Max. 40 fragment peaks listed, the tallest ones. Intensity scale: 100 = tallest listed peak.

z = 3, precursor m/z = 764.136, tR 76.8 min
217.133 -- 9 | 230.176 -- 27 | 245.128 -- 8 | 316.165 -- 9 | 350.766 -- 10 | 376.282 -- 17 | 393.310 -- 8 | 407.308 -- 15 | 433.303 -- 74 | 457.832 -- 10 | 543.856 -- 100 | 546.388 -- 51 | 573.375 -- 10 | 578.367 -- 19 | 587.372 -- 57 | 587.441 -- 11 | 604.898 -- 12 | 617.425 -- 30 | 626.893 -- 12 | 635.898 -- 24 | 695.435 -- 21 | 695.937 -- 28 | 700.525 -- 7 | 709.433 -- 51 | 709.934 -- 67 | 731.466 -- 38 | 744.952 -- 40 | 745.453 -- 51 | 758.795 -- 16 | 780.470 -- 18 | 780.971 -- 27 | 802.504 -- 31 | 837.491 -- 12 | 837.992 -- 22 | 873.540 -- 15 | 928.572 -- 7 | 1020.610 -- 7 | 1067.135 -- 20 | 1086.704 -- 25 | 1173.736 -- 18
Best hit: [TMT6plex]-K[TMT6plex]LLTGDSPFAANALGK[TMT6plex]
Certainty: secure, 99%
Modified residues: a TMT 6/10/11-plex tag on the N-terminus, a TMT 6/10/11-plex tag on K1 and a TMT 6/10/11-plex tag on K16
Elemental formula: C96[13C]12H179N22[15N]3O28
Bonds covered: 14 of 15
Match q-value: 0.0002
Observed mass: 2289.386 Da
Stretches of unproven order: G5-D6
Fragment ions:
350.766 b2^2
376.282 y1
407.308 b3^2
433.303 y2
457.832 b4^2
543.856 b6^2
546.388 y3
578.367 b7-18^2
587.372 b7^2
587.441 b1
617.425 y4
626.893 b8-18^2
635.898 b8^2
700.525 b2
709.433 b9^2
709.934 b9^2 13C
731.466 y5
744.952 b10^2
745.453 b10^2 13C
780.470 b11^2
780.971 b11^2 13C
802.504 y6
837.491 b12^2
837.992 b12^2 13C
873.540 y7
1020.610 y8
1086.704 b6
1173.736 b7

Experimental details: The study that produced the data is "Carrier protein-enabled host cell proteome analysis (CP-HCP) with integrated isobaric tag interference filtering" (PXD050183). The origin of the sample is Escherichia coli. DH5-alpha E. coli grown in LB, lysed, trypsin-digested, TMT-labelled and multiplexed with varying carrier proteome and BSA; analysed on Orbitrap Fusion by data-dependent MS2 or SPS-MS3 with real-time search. Recorded for this sample: strain: DH5-alpha; material: cell lysate digest; medium: LB broth. Digest: trypsin. Note that the data were acquired on Orbitrap Fusion with HCD fragmentation.